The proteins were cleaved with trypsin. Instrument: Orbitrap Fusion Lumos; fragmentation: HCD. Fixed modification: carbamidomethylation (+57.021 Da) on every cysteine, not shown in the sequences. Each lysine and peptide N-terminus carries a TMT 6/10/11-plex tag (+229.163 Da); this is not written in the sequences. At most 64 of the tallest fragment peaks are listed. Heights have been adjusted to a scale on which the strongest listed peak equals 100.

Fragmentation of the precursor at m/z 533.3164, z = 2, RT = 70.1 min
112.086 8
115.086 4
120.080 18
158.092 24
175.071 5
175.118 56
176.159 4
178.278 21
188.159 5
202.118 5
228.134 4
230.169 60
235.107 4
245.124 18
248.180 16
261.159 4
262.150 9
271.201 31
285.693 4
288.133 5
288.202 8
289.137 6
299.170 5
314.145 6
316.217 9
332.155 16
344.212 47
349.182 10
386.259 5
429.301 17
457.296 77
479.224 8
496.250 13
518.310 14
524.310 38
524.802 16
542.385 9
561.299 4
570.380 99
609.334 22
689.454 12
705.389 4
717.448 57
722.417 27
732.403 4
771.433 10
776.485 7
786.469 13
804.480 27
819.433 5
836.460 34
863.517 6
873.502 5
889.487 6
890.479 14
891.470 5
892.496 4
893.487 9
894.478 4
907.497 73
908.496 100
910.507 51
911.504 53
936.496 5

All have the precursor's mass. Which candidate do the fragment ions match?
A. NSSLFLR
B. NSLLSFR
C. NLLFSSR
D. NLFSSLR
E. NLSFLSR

Select C (NLLFSSR). The matched b and y ions number 4 for A, 3 for B, 11 for C, 6 for D and 7 for E.

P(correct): 99%
Peak identities: 112.086 [imm. R-NH3]; 120.080 [imm. F]; 158.092 [y1-NH3]; 175.071 [int(SS)]; 175.118 [y1]; 230.169 [tag ion]; 235.107 [int(FS)]; 245.124 [y2-NH3]; 261.159 [int(LF)]; 262.150 [y2]; 316.217 [a1]; 332.155 [y3-NH3]; 344.212 [b1]; 349.182 [y3]; 429.301 [a2]; 457.296 [b2]; 479.224 [y4-NH3]; 496.250 [y4]; 524.310 [precursor-H2O^2+]; 524.802 [precursor-NH3^2+]; 542.385 [a3]; 570.380 [b3]; 609.334 [y5]; 689.454 [a4]; 705.389 [y6-NH3]; 717.448 [b4]; 722.417 [y6]; 776.485 [a5]; 786.469 [b5-H2O]; 804.480 [b5]; 873.502 [b6-H2O]